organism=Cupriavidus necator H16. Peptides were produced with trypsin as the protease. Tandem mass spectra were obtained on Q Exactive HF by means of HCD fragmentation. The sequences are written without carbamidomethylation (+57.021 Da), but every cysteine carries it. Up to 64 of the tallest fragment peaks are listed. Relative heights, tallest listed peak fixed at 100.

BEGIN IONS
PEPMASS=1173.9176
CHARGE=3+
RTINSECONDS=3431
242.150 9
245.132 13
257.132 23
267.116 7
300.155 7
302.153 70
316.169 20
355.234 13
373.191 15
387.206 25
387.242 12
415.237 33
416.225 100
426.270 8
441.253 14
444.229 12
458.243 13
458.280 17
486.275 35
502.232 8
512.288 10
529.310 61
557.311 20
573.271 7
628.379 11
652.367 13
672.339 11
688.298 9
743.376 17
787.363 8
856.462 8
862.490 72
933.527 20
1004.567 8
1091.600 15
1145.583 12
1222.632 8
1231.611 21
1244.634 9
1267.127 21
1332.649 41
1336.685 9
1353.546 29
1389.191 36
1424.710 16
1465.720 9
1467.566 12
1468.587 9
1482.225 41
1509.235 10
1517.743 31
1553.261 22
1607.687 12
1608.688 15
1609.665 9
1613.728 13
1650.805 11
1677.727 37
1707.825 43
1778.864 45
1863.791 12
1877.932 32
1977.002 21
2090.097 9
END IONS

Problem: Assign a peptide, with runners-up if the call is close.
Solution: AVMLAAN[Deamidated]AIMAGDAEIVVAGGQENMSAAPHVLPGSR
Estimated confidence: 0.99
Alternatives: -

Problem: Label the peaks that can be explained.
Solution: {"416.23": "y4", "529.31": "y5", "628.38": "y6", "862.49": "y8", "933.53": "y9", "1004.57": "y10", "1091.60": "y11", "1222.63": "y12", "1336.69": "y13", "1465.72": "y14", "1650.81": "y16", "1707.83": "y17", "1778.86": "y18", "1877.93": "y19", "1977.00": "y20", "2090.10": "y21", "1145.58": "y23²⁺", "1231.61": "y25²⁺", "1267.13": "y26²⁺", "1332.65": "y27²⁺", "1389.19": "y28²⁺", "1424.71": "y29²⁺", "1482.23": "y30²⁺", "1517.74": "y31²⁺", "1553.26": "y32²⁺", "302.15": "b3", "415.24": "b4", "486.28": "b5", "557.31": "b6", "672.34": "b7", "743.38": "b8", "856.46": "b9", "512.29": "y5-NH3", "1509.24": "y31-NH3²⁺", "387.24": "a4", "458.28": "a5", "245.13": "internal ML", "300.16": "internal N[Deamidated]AI", "316.17": "internal MLA", "373.19": "internal IMAG", "387.21": "internal MLAA"}